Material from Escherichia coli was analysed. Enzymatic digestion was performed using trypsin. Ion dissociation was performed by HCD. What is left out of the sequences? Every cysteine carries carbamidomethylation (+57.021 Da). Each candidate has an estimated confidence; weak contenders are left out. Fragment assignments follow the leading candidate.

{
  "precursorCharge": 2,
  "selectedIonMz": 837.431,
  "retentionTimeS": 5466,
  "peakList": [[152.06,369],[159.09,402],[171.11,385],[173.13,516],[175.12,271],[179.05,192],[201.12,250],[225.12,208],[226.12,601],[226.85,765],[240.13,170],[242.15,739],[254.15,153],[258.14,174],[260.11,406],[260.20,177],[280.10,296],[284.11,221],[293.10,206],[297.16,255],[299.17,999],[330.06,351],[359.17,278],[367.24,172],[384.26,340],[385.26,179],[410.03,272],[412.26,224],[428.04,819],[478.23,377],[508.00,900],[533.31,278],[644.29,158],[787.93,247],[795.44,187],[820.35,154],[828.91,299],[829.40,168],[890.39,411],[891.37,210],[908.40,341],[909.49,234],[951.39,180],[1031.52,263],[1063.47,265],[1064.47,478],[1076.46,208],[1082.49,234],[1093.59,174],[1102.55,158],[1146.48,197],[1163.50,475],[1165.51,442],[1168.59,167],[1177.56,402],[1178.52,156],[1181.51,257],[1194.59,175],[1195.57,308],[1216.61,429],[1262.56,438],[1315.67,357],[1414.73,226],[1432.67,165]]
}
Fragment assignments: y1 = 175.12, b2 = 260.11, b3 = 359.17, y3 = 385.26, parent-NH3++ = 828.91, y9 = 1031.52, y10 = 1102.55, y11 = 1216.61, y12 = 1315.67, y13 = 1414.73
ID: VCVVNADDALTMPIR (confidence 0.90)
Modifications: only the fixed ones
Formula: C70H120N20O23S2
Monoisotopic mass: 1672.8277 Da
Matched intensity: 14%
Cleavages seen: 7 of 14
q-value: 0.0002
Protein: UDP-N-acetylmuramoylalanine--D-glutamate ligase (murD, Q8X9Y9)
Location: 208-222
Taxon: Escherichia coli
Neutral mass: 1672.847 Da
Order not fixed by the main ion series: V1-C2, D7-M12, P13-I14